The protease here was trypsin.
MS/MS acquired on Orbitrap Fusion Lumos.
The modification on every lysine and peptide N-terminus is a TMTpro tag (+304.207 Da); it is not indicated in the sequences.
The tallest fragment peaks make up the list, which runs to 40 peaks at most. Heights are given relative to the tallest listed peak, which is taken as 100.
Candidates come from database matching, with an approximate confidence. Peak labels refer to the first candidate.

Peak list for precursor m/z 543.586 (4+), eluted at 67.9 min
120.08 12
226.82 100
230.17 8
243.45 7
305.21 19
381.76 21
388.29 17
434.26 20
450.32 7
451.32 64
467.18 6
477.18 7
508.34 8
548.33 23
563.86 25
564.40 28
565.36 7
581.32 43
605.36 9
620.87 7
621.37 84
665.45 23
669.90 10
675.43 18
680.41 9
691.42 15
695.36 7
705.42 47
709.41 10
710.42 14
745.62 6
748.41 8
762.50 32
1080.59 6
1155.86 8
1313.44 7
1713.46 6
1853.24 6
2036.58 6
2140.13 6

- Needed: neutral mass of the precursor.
  Applying (m/z − 1.00728) × 4 yields 2170.315 Da.

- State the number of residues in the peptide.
  A total of 11 residues.

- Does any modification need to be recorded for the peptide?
  No, there is none to report.

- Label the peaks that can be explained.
  120.08  Imm-F
305.21  cleaved tag
381.76  y4 2+
434.26  b1
451.32  y1
548.33  internal KD
563.86  b4 2+
564.40  y2
581.32  b2
621.37  b5 2+
665.45  y3
669.90  b6 2+
705.42  b7 2+
762.50  y4

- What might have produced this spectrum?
  EFIKDPAPTLK
Confidence: firm, 99%
Close rivals: n/a

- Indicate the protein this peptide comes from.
  Putative DNA alkylation repair enzyme (Bd1342, Q6MNB7), residues 179 to 189.